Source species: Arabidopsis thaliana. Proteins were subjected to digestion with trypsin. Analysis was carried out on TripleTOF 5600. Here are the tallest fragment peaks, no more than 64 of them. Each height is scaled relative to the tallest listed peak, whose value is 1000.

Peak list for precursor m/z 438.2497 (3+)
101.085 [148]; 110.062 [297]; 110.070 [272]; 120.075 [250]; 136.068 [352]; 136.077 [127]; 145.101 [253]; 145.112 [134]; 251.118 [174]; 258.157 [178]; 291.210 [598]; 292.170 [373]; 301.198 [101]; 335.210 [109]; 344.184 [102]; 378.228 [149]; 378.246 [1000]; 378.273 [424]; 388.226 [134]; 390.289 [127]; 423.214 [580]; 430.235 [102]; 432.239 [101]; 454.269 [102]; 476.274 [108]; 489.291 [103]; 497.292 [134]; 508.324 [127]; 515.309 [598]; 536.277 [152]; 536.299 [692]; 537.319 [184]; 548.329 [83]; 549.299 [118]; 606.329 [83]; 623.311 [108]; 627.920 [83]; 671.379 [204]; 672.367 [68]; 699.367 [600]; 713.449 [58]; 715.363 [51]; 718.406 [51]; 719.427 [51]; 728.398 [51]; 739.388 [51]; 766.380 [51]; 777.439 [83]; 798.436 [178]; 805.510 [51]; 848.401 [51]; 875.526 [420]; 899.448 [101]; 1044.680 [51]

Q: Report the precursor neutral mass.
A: From (m/z − 1.00728) × 3 we get 1311.727 Da.

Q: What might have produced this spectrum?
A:
1) [+144.1021]-FMIYVHSK[+144.1021] | 0.99

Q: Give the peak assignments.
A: 110.070 = imm H, 136.077 = imm Y, 258.157 = y3++, 378.246 = y2, 423.214 = b2, 432.239 = precursor-H2O+++, 497.292 = y3-H2O, 515.309 = y3, 536.299 = b3, 699.367 = b4, 777.439 = y5, 798.436 = b5